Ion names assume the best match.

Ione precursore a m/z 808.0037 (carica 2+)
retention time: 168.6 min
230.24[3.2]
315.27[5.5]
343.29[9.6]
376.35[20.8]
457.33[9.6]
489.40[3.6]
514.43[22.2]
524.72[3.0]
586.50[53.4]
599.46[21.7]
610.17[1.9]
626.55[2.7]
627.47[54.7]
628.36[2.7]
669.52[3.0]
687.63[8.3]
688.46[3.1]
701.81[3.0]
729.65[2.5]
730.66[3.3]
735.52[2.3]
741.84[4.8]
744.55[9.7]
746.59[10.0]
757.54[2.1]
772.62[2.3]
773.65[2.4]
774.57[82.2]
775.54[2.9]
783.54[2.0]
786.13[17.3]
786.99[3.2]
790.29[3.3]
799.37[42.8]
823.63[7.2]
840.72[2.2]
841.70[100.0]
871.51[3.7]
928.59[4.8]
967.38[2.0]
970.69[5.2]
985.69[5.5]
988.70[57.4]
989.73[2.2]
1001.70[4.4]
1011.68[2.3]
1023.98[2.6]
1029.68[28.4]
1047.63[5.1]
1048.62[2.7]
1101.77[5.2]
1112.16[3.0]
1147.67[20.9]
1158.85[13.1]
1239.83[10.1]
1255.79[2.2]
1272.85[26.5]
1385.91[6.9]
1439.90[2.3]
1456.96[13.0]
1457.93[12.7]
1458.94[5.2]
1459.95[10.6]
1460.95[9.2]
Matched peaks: 376.35 (y1 +K(+229.16)) | 489.40 (y2 +L) | 586.50 (y3 +P) | 687.63 (y4 +T) | 744.55 (y5 +G) | 841.70 (y6 +P) | 988.70 (y7 +F) | 1101.77 (y8 +I) | 1158.85 (y9 +G) | 1272.85 (y10 +N) | 343.29 (b1 +(+229.16)-I) | 457.33 (b2 +N) | 514.43 (b3 +G) | 627.47 (b4 +I) | 774.57 (b5 +F) | 871.51 (b6 +P) | 928.59 (b7 +G) | 1029.68 (b8 +T) | 1239.83 (b10 +PL) | 669.52 (y4-H2O) | 823.63 (y6-H2O) | 970.69 (y7-H2O) | 1255.79 (y10-NH3) | 757.54 (b5-NH3) | 1011.68 (b8-H2O) | 315.27 (a1) | 599.46 (a4) | 746.59 (a5) | 1001.70 (a8) | 799.37 (p-H2O^2+) | 628.36 (b4 13C) | 688.46 (y4 13C) | 775.54 (b5 13C) | 989.73 (y7 13C)
Proposed sequence: (+229.16)-INGIFPGTPLK(+229.16)
Estimated confidence: 99%
Alternative assignments: none close
Mods: a TMT 6/10/11-plex tag on the N-terminus and a TMT 6/10/11-plex tag on K11
Share of listed intensity explained: 80%
Backbone bonds with an ion: 10 of 10
Precursor neutral mass: 1613.993 Da

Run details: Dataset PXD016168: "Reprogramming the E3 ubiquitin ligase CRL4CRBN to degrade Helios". The material is from Homo sapiens. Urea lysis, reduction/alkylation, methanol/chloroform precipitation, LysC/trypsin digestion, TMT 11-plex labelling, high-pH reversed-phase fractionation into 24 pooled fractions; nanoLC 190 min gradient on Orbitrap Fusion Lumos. Digest: trypsin. The mass spectrometer used was Orbitrap Fusion Lumos, with CID as the fragmentation method. Fragment masses are of low resolution, good to about 0.5 m/z.